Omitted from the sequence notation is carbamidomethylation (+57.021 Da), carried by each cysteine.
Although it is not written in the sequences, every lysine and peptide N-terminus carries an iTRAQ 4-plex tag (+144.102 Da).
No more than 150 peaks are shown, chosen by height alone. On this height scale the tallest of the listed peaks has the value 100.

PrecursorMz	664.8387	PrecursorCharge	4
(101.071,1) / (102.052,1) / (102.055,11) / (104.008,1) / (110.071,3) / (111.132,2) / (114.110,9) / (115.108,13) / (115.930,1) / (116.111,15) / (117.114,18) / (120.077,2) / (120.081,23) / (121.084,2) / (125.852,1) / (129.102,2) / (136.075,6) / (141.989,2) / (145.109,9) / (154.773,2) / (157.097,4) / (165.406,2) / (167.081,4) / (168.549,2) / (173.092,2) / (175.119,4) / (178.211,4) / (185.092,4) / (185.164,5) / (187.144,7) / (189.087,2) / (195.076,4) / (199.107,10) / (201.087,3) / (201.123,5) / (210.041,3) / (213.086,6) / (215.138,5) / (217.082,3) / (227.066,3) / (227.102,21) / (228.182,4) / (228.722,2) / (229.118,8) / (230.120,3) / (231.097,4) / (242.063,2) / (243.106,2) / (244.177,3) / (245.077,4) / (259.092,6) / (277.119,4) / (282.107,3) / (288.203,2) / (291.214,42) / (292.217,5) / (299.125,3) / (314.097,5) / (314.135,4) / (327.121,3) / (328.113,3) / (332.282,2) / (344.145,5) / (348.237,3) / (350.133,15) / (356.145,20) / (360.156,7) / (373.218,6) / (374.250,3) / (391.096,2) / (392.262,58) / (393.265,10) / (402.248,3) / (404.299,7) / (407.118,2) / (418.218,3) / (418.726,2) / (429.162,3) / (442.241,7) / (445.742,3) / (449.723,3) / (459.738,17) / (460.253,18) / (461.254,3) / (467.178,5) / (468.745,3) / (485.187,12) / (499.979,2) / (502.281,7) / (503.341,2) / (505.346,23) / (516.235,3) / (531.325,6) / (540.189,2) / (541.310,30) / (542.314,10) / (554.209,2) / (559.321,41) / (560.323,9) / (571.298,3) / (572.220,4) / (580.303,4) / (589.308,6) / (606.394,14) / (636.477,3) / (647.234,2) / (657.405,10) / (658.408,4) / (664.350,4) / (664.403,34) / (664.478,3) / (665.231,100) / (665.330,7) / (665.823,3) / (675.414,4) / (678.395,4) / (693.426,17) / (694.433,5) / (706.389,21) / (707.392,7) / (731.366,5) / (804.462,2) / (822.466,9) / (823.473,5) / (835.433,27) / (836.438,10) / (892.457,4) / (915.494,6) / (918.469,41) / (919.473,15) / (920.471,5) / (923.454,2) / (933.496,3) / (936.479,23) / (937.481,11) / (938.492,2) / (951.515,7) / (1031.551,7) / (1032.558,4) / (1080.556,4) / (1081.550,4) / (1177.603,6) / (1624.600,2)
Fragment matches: [(291.214, "y1 +K"), (392.262, "y2 +T"), (505.346, "y3 +L"), (606.394, "y4 +T"), (693.426, "y5 +S"), (822.466, "y6 +E"), (951.515, "y7 +E"), (1080.556, "y8 +E"), (1177.603, "y9 +P"), (589.308, "y9^2"), (244.177, "b1 +V"), (373.218, "b2 +E"), (460.253, "b3 +S"), (559.321, "b4 +V"), (706.389, "b5 +F"), (835.433, "b6 +E"), (936.479, "b7 +T"), (374.250, "y2-H2O"), (675.414, "y5-H2O"), (804.462, "y6-H2O"), (933.496, "y7-H2O"), (580.303, "y9-H2O^2"), (442.241, "b3-H2O"), (541.310, "b4-H2O"), (918.469, "b7-H2O"), (1031.551, "b8-H2O"), (531.325, "a4"), (678.395, "a5"), (157.097, "internal SP-CO"), (167.081, "internal SP-H2O"), (185.092, "internal SP"), (187.144, "internal TL-CO"), (189.087, "internal ST"), (199.107, "internal PE-CO"), (201.123, "internal VE-CO"), (213.086, "internal ET-H2O"), (215.138, "internal TL"), (217.082, "internal ES"), (227.066, "internal ED-H2O"), (227.102, "internal PE"), (229.118, "internal VE"), (231.097, "internal ET"), (245.077, "internal ED"), (259.092, "internal EE"), (277.119, "internal FE"), (314.135, "internal SPE"), (344.145, "internal VED"), (356.145, "internal PEE"), (429.162, "internal EDSP"), (485.187, "internal PEEE"), (572.220, "internal PEEES"), (102.055, "imm E"), (120.081, "imm F"), (145.109, "cleaved tag"), (114.110, "reporter"), (115.108, "reporter"), (116.111, "reporter"), (117.114, "reporter"), (121.084, "imm F isotope"), (230.120, "internal VE isotope"), (292.217, "y1 isotope"), (393.265, "y2 isotope"), (461.254, "b3 isotope"), (542.314, "b4-H2O isotope"), (560.323, "b4 isotope"), (694.433, "y5 isotope"), (707.392, "b5 isotope"), (823.473, "y6 isotope"), (836.438, "b6 isotope"), (919.473, "b7-H2O isotope"), (920.471, "b7-H2O 2nd isotope"), (937.481, "b7 isotope"), (938.492, "b7 2nd isotope"), (1032.558, "b8-H2O isotope"), (1081.550, "y8 isotope")]
Proposed peptide: VESVFETLVEDSPEEESTLTK
Estimated probability: 99%
Modified residues: only the fixed ones; Monoisotopic mass: 2655.3258 Da; Bond coverage: 16 of 20; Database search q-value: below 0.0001; Protein match: Hypoxia up-regulated protein 1 (Hyou1, Q9JKR6); Protein positions: 556-576; Protein's organism: Mus musculus; Order not shown by the fragments: L8-S12

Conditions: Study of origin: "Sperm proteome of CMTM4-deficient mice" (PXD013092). Origin (species): Mus musculus. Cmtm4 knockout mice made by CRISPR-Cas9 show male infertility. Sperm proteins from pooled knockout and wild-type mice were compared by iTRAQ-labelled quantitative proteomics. Conditions of this sample: material: sperm; itraq mix: Cmtm4 knockout and wild type. The digesting enzyme was trypsin. The instrument was Q Exactive.